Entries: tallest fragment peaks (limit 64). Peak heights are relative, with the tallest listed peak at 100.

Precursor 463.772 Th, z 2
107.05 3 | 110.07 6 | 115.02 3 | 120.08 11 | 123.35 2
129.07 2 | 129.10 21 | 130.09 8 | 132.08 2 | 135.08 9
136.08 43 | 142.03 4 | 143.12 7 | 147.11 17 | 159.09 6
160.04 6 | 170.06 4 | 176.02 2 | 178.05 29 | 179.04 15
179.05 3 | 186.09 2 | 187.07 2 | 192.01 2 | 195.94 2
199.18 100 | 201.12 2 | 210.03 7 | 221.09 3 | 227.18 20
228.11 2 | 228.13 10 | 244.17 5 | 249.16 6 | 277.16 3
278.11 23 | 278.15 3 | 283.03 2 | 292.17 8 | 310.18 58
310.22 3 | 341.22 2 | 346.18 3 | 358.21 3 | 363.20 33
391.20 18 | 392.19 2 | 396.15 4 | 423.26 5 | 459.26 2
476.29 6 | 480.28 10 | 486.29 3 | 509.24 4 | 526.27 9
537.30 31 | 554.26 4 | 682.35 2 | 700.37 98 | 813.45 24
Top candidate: LLYGGIYK - 0.99
Modifications: none; Formula: C46H71N9O11; Share of listed intensity explained: 70%; Residues the ladder does not order: none
Fragment assignments:
107.05 3 (unknown) | 110.07 6 (unknown) | 115.02 3 (unknown) | 120.08 11 (unknown) | 123.35 2 (unknown)
129.07 2 (unknown) | 129.10 21 (y1-H2O+) | 130.09 8 (y1-NH3+) | 132.08 2 (unknown) | 135.08 9 (unknown)
136.08 43 (Y immonium) | 142.03 4 (unknown) | 143.12 7 (unknown) | 147.11 17 (y1+) | 159.09 6 (unknown)
160.04 6 (unknown) | 170.06 4 (unknown) | 176.02 2 (unknown) | 178.05 29 (unknown) | 179.04 15 (unknown)
179.05 3 (unknown) | 186.09 2 (unknown) | 187.07 2 (unknown) | 192.01 2 (unknown) | 195.94 2 (unknown)
199.18 100 (a2+) | 201.12 2 (unknown) | 210.03 7 (unknown) | 221.09 3 (int(YG)) | 227.18 20 (b2+)
228.11 2 (unknown) | 228.13 10 (int(GGI)) | 244.17 5 (unknown) | 249.16 6 (int(LY-CO)) | 277.16 3 (int(LY))
278.11 23 (int(YGG)) | 278.15 3 (unknown) | 283.03 2 (unknown) | 292.17 8 (y2-H2O+) | 310.18 58 (y2+)
310.22 3 (unknown) | 341.22 2 (unknown) | 346.18 3 (unknown) | 358.21 3 (unknown) | 363.20 33 (unknown)
391.20 18 (int(LYGG)) | 392.19 2 (unknown) | 396.15 4 (unknown) | 423.26 5 (y3+) | 459.26 2 (unknown)
476.29 6 (unknown) | 480.28 10 (y4+) | 486.29 3 (unknown) | 509.24 4 (unknown) | 526.27 9 (unknown)
537.30 31 (y5+) | 554.26 4 (unknown) | 682.35 2 (unknown) | 700.37 98 (y6+) | 813.45 24 (y7+)

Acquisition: Digested with trypsin. Mass spectrometer Q Exactive, fragmentation HCD.